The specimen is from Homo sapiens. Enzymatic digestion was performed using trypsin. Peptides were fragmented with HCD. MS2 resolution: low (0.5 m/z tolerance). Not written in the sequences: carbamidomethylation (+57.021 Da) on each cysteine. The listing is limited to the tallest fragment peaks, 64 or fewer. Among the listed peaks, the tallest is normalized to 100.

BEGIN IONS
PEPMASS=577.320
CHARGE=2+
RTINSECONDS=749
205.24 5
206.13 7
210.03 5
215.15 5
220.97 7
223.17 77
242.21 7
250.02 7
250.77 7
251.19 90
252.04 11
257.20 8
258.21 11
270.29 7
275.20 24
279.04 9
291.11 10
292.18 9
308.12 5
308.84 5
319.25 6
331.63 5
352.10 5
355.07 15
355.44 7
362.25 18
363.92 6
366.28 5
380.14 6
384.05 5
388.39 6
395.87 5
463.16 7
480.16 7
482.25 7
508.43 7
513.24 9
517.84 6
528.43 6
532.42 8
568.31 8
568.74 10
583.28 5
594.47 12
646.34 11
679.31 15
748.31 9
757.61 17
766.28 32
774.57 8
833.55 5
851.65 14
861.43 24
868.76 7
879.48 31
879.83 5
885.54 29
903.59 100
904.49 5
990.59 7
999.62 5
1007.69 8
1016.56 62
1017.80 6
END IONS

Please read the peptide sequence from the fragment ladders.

The precursor appears at m/z 577.320 with charge 2+; its neutral mass is 1152.625 Da.

From the C-terminus, the y series, with water plus one proton (19.018) as its origin:
y2 275.20: +256.18 = a gap consistent with K/Q + K/Q
y3 388.39: +113.19 = L/I
y5 532.42: +144.03 = perhaps G + S (order unknown)
y6 646.34: +113.92 = N
y7 774.57: +128.23 = K/Q
y8 903.59: +129.02 = E
y9 1016.56: +112.97 = L/I
Spacing between the final y ion and MH+: 137.07 = H

b series from the N-terminal end, starting value H+ (1.007):
b2 251.19: +250.18 = perhaps H + L/I, or S + Y (order unknown)
b3 380.14: +128.95 = E
b 679.31: +299.17 = perhaps L/I + W (order unknown)
b 766.28: +86.97 = S
b 879.48: +113.20 = L/I
The last b ion falls 256.14 short of MH+ minus water, which corresponds to a gap consistent with K/Q + K/Q

The complement of y 532.42 lies 57.09 from b 679.31: G

So far the sequence reads HLE(K/Q)NGSL[gap 256.18], with masses in place of the unread parts. Read L as L or I.

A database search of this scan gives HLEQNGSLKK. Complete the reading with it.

256.18: KK, 256.190 by calculation
Its calculated mass is 1152.625 Da, and the precursor gives 1152.625.

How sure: 99%
Fragment ions:
a2: 223.17
b2: 251.19
y2-H2O: 257.20
y2-NH3: 258.21
y2: 275.20
a3: 352.10
b3-H2O: 362.25
b3: 380.14
y3: 388.39
a4: 480.16
y5: 532.42
precursor-H2O^2+: 568.31
y6: 646.34
b6: 679.31
b7-H2O: 748.31
b7: 766.28
y7: 774.57
b8-H2O: 861.43
b8: 879.48
y8-H2O: 885.54
y8: 903.59
y8 13C: 904.49
b9-NH3: 990.59
y9-NH3: 999.62
y9: 1016.56